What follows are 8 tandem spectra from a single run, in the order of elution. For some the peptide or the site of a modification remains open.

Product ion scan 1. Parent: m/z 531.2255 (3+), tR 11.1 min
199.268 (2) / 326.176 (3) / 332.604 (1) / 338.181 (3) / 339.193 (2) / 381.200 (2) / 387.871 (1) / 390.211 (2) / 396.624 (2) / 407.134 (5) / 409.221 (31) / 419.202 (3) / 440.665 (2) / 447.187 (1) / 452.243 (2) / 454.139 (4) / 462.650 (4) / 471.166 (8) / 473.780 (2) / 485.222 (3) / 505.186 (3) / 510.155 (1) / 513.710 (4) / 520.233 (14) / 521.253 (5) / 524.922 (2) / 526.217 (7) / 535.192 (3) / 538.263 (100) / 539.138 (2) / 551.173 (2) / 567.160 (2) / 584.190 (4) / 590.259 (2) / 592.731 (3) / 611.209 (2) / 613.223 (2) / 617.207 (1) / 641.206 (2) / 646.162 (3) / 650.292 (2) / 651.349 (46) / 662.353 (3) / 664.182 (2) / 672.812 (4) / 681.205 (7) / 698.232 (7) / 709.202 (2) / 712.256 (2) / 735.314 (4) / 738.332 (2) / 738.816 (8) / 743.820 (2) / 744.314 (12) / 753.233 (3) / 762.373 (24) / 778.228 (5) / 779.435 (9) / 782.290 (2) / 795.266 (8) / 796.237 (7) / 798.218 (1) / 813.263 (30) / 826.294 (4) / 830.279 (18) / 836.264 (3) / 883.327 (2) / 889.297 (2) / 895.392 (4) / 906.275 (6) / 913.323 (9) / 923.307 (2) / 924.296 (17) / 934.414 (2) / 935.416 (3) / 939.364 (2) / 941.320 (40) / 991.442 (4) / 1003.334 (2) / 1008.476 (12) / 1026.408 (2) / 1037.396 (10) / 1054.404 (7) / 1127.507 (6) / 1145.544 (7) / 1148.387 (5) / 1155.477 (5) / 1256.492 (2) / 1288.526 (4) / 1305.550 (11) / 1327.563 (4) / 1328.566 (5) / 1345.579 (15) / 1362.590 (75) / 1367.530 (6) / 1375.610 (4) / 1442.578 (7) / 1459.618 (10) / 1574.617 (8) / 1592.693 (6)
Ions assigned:
338.181: y2 +YR
409.221: y3 +A
538.263: y4 +E
651.349: y5 +L
326.176: y5^2+
390.211: y6^2+ +Q
1008.476: y9 +GGD
1145.544: y10 +H
1362.590: y12 +GC[Carbamidomethyl]
738.816: y13^2+ +N
584.190: b5
641.206: b6 +G
698.232: b7 +G
813.263: b8 +D
407.134: b8^2+
941.320: b9 +Q
471.166: b9^2+
1054.404: b10 +L
762.373: y6-17
381.200: y6-18^2+
991.442: y9-17
1288.526: y11-17
1345.579: y12-17
1459.618: y13-17
567.160: b5-17
681.205: b7-17
796.237: b8-17
923.307: b9-18
924.296: b9-17
462.650: b9-17^2+
913.323: a9
1026.408: a10
Putative peptide: DNGC[Carbamidomethyl]HGGDQLEAYR (prob. 99%)
Modified residues: carbamidomethylation on C4; Share of listed intensity explained: 65%

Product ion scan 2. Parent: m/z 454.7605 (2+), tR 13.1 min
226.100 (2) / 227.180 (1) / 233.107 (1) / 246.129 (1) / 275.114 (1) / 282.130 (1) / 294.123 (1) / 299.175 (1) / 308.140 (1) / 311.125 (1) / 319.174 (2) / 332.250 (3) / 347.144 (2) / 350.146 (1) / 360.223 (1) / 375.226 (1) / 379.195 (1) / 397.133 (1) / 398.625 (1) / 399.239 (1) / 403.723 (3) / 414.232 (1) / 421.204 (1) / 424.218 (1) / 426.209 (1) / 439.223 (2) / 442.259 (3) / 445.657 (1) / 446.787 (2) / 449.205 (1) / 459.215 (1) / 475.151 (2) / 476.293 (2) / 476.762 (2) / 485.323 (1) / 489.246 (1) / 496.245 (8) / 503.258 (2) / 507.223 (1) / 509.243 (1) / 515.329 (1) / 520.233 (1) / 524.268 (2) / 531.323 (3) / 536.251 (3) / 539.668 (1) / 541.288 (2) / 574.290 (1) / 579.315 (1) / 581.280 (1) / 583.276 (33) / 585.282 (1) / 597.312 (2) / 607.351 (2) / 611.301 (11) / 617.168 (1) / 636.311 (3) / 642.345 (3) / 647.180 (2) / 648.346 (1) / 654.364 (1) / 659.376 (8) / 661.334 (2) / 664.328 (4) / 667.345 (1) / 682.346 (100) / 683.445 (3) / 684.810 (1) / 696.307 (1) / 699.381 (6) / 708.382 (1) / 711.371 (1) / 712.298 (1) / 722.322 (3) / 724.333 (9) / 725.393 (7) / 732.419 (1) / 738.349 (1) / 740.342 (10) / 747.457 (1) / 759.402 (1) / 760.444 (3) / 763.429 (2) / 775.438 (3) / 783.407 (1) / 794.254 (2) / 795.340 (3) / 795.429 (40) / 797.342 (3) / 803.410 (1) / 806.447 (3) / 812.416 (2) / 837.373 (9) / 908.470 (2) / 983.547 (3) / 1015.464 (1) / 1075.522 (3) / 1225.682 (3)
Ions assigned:
439.223: y3 +YEK
496.245: y4 +G
583.276: y5 +S
682.346: y6 +V
795.429: y7 +I
227.180: b2 +II
664.328: y6-18
Putative peptide: IIVSGYEK (prob. 95%)
Modified residues: none; Share of listed intensity explained: 48%

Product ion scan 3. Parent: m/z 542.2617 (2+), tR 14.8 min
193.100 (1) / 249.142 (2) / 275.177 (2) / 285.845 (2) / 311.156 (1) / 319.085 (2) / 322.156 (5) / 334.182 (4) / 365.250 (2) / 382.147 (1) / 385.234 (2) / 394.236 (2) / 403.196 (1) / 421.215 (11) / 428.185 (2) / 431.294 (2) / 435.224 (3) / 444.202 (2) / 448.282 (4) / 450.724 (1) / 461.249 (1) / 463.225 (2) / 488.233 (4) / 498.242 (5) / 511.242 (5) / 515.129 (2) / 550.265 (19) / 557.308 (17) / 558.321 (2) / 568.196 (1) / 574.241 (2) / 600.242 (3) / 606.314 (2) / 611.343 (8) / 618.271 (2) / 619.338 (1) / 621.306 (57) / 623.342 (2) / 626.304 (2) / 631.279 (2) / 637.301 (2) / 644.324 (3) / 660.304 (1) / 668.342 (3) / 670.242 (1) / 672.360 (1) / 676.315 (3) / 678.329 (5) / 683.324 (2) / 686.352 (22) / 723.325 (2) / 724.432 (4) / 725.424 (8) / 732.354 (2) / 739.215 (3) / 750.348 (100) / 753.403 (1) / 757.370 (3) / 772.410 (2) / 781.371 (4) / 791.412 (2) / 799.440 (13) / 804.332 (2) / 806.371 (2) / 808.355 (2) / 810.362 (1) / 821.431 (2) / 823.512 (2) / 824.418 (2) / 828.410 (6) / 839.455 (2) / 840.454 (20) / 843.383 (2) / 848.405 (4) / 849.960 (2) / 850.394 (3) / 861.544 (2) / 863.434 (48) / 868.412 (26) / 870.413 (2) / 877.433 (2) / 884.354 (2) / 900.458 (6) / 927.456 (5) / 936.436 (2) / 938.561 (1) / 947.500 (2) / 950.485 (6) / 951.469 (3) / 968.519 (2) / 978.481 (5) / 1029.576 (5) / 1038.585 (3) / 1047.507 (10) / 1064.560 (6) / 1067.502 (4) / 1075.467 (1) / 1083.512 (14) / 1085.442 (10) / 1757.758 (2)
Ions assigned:
322.156: y2 +M[Oxidation]R
550.265: y4 +EV
621.306: y5 +A
311.156: y5^2+
750.348: y6 +E
863.434: y7 +I
334.182: b3 +GYI
463.225: b4 +E
557.308: y5-64
686.352: y6-64
799.440: y7-64
193.100: a2
435.224: a4
Putative peptide: GYIEAEVM[Oxidation]R (prob. 85%)
Modified residues: oxidation on M8; Share of listed intensity explained: 49%
Probable second peptide in the scan: NQDLYLSTK, charge 2, m/z 541.28; its peaks: y4 448.282, y5 611.343, y6 724.432, y7 839.455

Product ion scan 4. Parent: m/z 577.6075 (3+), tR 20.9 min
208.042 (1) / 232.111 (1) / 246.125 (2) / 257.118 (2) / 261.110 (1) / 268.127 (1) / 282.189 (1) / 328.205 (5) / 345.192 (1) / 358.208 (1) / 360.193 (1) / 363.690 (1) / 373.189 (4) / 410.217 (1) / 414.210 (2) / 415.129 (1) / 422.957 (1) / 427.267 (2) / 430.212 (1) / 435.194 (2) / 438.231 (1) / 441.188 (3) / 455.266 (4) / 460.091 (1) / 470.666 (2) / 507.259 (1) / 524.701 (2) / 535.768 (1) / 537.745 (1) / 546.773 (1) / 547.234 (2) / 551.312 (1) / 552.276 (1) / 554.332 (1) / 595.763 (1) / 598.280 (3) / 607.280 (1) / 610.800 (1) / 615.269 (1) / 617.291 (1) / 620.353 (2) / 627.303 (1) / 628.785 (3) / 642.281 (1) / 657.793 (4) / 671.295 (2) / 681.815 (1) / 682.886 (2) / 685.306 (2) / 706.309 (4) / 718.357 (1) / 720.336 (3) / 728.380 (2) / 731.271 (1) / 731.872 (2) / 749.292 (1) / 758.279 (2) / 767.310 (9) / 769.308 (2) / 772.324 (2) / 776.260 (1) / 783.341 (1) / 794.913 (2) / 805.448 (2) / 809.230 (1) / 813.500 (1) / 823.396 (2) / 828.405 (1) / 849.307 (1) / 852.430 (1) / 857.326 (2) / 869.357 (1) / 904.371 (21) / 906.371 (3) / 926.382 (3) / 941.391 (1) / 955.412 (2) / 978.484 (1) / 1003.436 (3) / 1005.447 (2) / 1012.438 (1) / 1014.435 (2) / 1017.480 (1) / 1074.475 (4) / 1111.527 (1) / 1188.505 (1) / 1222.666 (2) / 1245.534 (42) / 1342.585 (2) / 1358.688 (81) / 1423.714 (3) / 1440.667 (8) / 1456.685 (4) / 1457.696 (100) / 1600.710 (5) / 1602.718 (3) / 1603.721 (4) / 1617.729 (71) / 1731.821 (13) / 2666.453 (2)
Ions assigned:
607.280: y5
767.310: y6 +C[Carbamidomethyl]
904.371: y7 +H
1003.436: y8 +V
1074.475: y9 +A
537.745: y9^2+
1245.534: y11 +GN
1457.696: y13 +VL
1617.729: y14 +C[Carbamidomethyl]
373.189: b3 +IC[Carbamidomethyl]V
728.380: b7
627.303: b11^2+
749.292: y6-18
1440.667: y13-17
1600.710: y14-17
246.125: a2
430.212: int. C[Carbamidomethyl]VLG
Putative peptide: IC[Carbamidomethyl]VLGNAVHC[Carbamidomethyl]EMAEK (prob. 99%)
Modified residues: carbamidomethylation on C2 and carbamidomethylation on C10; Share of listed intensity explained: 53%

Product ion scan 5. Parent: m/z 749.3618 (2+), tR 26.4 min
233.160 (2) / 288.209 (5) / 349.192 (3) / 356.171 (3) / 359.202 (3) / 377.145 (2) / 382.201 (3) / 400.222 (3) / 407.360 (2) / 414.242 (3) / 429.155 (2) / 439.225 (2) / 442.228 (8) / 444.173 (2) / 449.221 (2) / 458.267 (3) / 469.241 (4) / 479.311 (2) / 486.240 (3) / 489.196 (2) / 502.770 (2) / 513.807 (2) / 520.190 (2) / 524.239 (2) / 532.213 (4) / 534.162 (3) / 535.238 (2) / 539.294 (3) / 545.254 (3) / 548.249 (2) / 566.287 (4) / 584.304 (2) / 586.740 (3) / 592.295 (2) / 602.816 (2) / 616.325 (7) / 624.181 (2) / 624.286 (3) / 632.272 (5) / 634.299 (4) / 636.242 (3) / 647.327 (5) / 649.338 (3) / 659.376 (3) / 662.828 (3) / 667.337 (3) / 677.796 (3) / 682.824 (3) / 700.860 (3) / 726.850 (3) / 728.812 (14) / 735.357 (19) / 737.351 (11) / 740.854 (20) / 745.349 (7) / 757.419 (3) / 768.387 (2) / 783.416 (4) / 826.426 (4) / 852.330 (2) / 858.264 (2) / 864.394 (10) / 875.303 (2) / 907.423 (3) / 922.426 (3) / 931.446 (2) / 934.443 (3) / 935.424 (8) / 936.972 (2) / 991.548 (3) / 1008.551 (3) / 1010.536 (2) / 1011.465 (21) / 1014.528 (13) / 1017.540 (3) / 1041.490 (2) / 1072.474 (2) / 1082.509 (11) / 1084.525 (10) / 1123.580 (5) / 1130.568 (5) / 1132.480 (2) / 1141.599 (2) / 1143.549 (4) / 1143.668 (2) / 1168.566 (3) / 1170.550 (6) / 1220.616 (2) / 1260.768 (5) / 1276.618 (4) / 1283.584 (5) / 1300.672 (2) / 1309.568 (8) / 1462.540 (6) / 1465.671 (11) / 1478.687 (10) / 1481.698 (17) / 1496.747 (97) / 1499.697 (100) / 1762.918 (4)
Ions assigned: no assignments
Putative peptide: none found

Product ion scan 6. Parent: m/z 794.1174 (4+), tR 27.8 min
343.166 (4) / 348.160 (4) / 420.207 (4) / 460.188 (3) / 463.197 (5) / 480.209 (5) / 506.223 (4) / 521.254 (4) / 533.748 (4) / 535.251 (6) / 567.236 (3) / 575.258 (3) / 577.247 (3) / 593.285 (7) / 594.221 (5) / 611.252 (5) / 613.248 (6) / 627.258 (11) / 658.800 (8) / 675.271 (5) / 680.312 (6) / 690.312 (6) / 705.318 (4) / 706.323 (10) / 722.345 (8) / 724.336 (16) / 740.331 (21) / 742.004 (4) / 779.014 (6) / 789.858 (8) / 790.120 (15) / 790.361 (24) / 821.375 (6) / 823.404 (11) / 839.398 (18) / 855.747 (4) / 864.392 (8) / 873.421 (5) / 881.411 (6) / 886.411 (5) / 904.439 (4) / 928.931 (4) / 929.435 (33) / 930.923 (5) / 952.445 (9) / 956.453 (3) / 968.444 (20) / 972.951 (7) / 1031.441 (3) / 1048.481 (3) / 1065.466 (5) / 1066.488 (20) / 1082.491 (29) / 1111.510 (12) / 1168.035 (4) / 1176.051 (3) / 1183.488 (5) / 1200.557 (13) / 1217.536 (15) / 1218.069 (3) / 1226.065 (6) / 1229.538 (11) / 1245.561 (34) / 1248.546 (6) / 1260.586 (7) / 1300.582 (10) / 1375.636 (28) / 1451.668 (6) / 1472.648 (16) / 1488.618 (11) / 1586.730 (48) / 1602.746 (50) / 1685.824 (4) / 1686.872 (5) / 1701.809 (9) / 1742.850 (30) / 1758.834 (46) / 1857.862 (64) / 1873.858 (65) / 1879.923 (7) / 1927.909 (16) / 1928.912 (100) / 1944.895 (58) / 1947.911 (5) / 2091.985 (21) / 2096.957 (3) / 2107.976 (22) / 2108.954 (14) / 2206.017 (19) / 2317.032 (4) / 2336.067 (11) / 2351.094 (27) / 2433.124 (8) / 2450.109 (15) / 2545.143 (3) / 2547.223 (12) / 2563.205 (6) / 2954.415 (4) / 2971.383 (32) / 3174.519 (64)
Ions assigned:
521.254: y5
1260.586: y11
1375.636: y12 +D
1602.746: y14 +NI
1701.809: y15 +V
1758.834: y16 +G
1873.858: y17 +D
1944.895: y18 +A
972.951: y18^2+
2107.976: y19 +Y
1111.510: y20^2+ +N
2450.109: y22 +VE
2563.205: y23 +I
2971.383: y26 +YNM
480.209: b4
611.252: b5 +M
724.336: b6 +I
823.404: b7 +V
952.445: b8 +E
1066.488: b9 +N
1229.538: b10 +Y
1300.582: b11 +A
1472.648: b13 +DG
928.931: y17-17^2+
2433.124: y22-17
348.160: b3-18
594.221: b5-17
706.323: b6-18
1048.481: b9-18
2351.094: b21-18
1176.051: b21-18^2+
789.858: precursor-17^4+
506.223: int. VENY
Putative peptide: TTYNMIVENYADGVNIDTEKPM[Oxidation]HGETSK (prob. 99%)
Modified residues: oxidation on M22; Share of listed intensity explained: 39%

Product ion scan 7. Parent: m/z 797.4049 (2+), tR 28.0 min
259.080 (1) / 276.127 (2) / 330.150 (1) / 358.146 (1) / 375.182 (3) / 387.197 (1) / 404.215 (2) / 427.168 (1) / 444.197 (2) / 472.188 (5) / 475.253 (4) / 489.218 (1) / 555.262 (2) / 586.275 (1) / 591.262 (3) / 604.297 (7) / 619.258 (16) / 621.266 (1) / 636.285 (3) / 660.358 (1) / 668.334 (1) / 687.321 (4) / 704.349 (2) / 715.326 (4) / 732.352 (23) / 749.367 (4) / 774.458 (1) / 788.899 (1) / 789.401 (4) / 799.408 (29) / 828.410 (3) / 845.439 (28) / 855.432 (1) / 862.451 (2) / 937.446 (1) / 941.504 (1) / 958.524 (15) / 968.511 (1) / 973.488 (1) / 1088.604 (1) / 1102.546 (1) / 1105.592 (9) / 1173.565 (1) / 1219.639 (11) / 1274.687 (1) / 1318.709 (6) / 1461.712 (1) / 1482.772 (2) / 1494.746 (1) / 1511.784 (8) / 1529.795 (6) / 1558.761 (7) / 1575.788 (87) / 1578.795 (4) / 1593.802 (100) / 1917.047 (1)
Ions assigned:
404.215: y3 +QEK
475.253: y4 +A
604.297: y5 +E
732.352: y6 +Q
845.439: y7 +L
958.524: y8 +I
1105.592: y9 +F
1219.639: y10 +N
1318.709: y11 +V
489.218: b4
636.285: b5 +F
749.367: b6 +I
862.451: b7 +L
715.326: y6-17
828.410: y7-17
941.504: y8-17
358.146: b3-17
472.188: b4-17
619.258: b5-17
973.488: b8-17
1173.565: b10-17
788.899: precursor-17^2+
1593.802: precursor
Putative peptide: QM[Oxidation]VNFILQEAQEK (prob. 99%)
Modified residues: oxidation on M2; Share of listed intensity explained: 57%

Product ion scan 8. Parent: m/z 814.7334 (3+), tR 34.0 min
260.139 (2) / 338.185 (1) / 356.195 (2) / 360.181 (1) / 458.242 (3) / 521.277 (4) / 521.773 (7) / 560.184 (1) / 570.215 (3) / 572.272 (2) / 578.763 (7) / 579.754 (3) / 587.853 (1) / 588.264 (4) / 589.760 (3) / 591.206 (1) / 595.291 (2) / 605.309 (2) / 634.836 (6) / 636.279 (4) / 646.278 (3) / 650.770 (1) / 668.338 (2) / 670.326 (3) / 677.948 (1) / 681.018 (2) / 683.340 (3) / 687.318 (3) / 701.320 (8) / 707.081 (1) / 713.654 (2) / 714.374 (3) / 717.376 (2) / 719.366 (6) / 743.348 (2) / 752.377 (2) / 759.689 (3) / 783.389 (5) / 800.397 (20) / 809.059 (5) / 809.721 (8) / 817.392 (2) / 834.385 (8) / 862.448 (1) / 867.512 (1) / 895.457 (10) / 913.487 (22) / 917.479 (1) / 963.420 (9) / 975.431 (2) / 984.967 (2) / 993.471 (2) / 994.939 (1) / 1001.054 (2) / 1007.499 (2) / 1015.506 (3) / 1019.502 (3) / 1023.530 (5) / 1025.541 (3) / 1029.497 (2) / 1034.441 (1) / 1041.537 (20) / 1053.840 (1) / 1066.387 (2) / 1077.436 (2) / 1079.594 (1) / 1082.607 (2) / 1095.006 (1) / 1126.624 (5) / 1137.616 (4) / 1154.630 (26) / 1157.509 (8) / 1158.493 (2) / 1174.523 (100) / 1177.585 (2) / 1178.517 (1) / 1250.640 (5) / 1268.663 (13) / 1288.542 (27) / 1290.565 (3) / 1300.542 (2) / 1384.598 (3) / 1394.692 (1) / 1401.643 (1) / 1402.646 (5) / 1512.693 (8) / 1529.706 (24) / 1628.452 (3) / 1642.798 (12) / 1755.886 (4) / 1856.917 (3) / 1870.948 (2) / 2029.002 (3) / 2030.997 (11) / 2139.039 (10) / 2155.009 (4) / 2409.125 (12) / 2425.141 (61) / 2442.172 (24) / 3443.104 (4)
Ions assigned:
605.309: y5
360.181: y6^2+ +N
834.385: y7 +D
963.420: y8 +E
1174.523: y10 +PN
1288.542: y11 +N
1401.643: y12 +I
701.320: y12^2+
1529.706: y13 +Q
1642.798: y14 +I
1755.886: y15 +L
2155.009: y19
458.242: b4
687.318: b6 +DN
800.397: b7 +L
913.487: b8 +I
1041.537: b9 +Q
1154.630: b10 +I
1268.663: b11 +N
1157.509: y10-17
578.763: y10-18^2+
636.279: y11-17^2+
1384.598: y12-17
1512.693: y13-17
1019.502: y18-18^2+
895.457: b8-18
1023.530: b9-18
1137.616: b10-17
1250.640: b11-18
260.139: a2
1126.624: a10
809.059: precursor-17^3+
2442.172: precursor
356.195: int. QIN
570.215: int. PNEDN
Putative peptide: WTVADNLIQINPNEDNQMQAK (prob. 99%)
Modified residues: none; Share of listed intensity explained: 62%

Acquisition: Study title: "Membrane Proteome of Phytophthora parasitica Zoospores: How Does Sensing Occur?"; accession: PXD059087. Biological source: Phytophthora nicotianae. Sample details: material: zoospore flagella membrane fraction; time: zoospore stage; medium: V8 liquid medium, then 2% water agar for 7 days, zoospores released in water; extract: membrane-enriched (Mem-PER), SDS-PAGE gel band in-gel tryptic digest. Proteolysis: trypsin. Mass spectrometer used: timsTOF Pro.